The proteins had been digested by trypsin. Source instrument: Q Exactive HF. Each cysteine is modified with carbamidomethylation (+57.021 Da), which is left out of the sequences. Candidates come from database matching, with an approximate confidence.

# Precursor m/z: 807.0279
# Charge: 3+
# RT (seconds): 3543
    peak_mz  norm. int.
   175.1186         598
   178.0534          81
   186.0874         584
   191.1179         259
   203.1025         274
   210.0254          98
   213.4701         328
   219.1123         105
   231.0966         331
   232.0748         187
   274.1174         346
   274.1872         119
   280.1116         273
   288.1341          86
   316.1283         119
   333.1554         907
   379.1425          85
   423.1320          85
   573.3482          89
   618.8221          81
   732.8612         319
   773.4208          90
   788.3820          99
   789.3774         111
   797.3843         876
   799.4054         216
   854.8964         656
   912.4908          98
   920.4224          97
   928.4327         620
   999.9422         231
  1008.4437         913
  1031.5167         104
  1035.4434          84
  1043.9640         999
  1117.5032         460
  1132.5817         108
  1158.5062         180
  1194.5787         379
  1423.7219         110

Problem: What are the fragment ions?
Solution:
175.1186	y1 +R
573.3482	y4 +ERL
618.8221	y10^2
732.8612	y12^2 +NN
797.3843	y13^2 +E
854.8964	y14^2 +D
928.4327	y15^2 +F
1008.4437	y16^2 +C
1043.9640	y17^2 +A
1117.5032	y18^2 +F
186.0874	b2 +NA
333.1554	b3 +F
799.4054	y6-17
912.4908	y7-17
1132.5817	y9-17
788.3820	y13-18^2
999.9422	y16-17^2
1035.4434	y17-17^2
316.1283	b3-17
191.1179	AF-28 internal
219.1123	AF internal
232.0748	AC internal
379.1425	FAC internal
423.1320	CFD internal

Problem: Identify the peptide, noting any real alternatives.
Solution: {"NAFACFDENNSGYINEERLR": "99%"}

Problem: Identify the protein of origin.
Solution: EF-hand domain-containing protein (DPMN_084397, A0A9D3YE82), residues 106 to 125.